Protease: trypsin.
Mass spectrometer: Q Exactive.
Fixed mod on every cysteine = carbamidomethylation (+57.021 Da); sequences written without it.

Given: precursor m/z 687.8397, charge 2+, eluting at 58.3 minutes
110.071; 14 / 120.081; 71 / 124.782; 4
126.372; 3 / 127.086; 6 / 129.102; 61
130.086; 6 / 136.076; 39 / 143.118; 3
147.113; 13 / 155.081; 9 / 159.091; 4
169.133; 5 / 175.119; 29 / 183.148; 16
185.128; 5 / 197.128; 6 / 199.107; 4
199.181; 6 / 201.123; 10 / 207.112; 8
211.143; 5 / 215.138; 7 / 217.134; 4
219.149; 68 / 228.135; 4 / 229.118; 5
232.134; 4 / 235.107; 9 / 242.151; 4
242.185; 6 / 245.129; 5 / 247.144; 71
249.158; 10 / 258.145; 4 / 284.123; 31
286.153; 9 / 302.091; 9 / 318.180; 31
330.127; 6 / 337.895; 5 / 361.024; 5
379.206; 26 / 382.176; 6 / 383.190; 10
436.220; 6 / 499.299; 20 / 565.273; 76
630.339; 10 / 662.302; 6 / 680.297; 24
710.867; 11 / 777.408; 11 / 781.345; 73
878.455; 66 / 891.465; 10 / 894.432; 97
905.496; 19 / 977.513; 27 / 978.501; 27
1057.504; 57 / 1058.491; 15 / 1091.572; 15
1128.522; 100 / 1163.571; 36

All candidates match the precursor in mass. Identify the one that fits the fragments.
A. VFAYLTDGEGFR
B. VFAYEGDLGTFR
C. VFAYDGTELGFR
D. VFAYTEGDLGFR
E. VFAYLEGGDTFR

Candidate A: VFAYLTDGEGFR. Ion matches (b and y): 10 for A, 6 for B, 7 for C, 7 for D and 7 for E.

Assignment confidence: 99%
Peak assignments:
y1: 175.119
y3: 379.206
y5: 565.273
y6: 680.297
y7: 781.345
y8: 894.432
y9: 1057.504
y10: 1128.522
b2: 247.144
b3: 318.180
y7-H2O^2: 382.176
a2: 219.149
int(LT-H2O): 197.128
int(AY-CO): 207.112
int(LT): 215.138
int(AY): 235.107
imm. F: 120.081
imm. Y: 136.076